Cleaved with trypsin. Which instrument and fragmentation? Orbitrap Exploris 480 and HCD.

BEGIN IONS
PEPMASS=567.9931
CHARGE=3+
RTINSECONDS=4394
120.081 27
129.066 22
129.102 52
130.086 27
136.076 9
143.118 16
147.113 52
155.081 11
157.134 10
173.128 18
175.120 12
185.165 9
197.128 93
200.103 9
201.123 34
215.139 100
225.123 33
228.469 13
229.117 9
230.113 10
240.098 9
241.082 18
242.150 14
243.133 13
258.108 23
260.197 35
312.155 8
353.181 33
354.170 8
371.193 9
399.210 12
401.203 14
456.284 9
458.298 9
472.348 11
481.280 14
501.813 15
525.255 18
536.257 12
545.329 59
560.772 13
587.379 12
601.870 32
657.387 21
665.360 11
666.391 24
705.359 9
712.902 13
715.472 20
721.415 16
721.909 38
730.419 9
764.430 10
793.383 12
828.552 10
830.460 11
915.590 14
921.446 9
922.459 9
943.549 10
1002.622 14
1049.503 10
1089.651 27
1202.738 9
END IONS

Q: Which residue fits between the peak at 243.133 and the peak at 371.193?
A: The separation is 128.060, consistent with glutamine (Q) at residue mass 128.059.

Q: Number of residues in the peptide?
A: Length: 15 residues.

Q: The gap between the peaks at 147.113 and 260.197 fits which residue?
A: A difference of 113.084 is observed; it matches leucine or isoleucine (L/I), residue mass 113.084.

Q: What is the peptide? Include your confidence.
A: ELQELSSSIKDLVLK
Est. probability: 99%

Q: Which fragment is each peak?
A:
129.102,y1-H2O
130.086,y1-NH3
147.113,y1
173.128,int. LS-CO
201.123,int. LS
215.139,a2
225.123,b2-H2O
229.117,int. DL
230.113,int. QE-CO
240.098,int. QE-H2O
242.150,int. LQ
243.133,b2
258.108,int. QE
260.197,y2
353.181,b3-H2O
354.170,b3-NH3
371.193,b3
456.284,int. KDLV
458.298,y8²⁺
472.348,y4
501.813,y9²⁺
545.329,y10²⁺
587.379,y5
601.870,y11²⁺
657.387,y12-H2O²⁺
666.391,y12²⁺
715.472,y6
721.415,y13-H2O²⁺
721.909,y13-NH3²⁺
730.419,y13²⁺
828.552,y7
915.590,y8
1002.622,y9
1089.651,y10
1202.738,y11
Another precursor seems to contribute: SPGPLAAAVAGAALAGAGAAWHHSR (4+, m/z 567.55): y1 175.120, y3 399.210, b8 665.360, b9 764.430, y6 793.383, y8 921.446, y10 1049.503